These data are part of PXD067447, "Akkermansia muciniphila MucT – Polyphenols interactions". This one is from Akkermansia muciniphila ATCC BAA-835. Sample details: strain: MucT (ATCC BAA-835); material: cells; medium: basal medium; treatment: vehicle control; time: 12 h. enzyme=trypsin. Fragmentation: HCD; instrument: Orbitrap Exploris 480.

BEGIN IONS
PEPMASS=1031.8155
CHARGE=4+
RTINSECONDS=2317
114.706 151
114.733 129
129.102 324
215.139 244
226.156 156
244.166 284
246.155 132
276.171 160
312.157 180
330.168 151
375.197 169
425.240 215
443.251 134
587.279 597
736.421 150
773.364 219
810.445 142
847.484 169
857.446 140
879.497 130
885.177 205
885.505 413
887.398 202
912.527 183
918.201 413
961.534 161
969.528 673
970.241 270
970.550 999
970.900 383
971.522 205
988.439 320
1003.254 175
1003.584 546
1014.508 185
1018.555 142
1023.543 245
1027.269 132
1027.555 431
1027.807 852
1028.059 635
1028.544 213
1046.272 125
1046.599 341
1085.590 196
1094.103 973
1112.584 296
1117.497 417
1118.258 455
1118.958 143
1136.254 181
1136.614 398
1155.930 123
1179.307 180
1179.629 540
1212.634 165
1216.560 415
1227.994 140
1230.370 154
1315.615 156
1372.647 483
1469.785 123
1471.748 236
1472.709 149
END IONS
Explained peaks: y2 (246.155) | y3 (375.197) | y5 (587.279) | y6 (773.364) | y7 (887.398) | y8 (988.439) | y9 (1117.497) | y10 (1216.560) | y11 (1315.615) | y12 (1372.647) | y17++ (969.528) | y30+++ (1136.254) | y32+++ (1227.994) | b3 (330.168) | b4 (443.251) | b13++ (736.421) | b19++ (1094.103) | b22+++ (847.484) | b23+++ (885.177) | b24+++ (918.201) | b26+++ (970.241) | b27+++ (1003.254) | b28+++ (1046.272) | b3-H2O (312.157) | b4-H2O (425.240) | b18-NH3++ (1028.059) | b19-NH3++ (1085.590) | a2 (215.139) | prec-NH3++++ (1027.555) | internal KP (226.156) | internal FK (276.171) | b23+++ iso1 (885.505) | b27+++ iso1 (1003.584) | prec-NH3++++ iso1 (1027.807) | b28+++ iso1 (1046.599)
Putative peptide: EISIFKPSDRIGKPYIQVDPKKIVGVVETNWPDEAR
Posterior probability: 90%
Molecular formula: C188H299N49O55
Monoisotopic mass: 4123.2106 Da
Error: +5.4 ppm
Share of listed intensity explained: 61%
Backbone bonds with an ion: 17 of 35
Protein match: Succinate CoA transferase (Amuc_0206, B2UMA1)
Species: Akkermansia muciniphila
Precursor neutral mass: 4123.233 Da
Order not fixed by the main ion series: E1-S3, F5-K6, P7-K13, P14-D19, P20-K22, P32-D33, A35-R36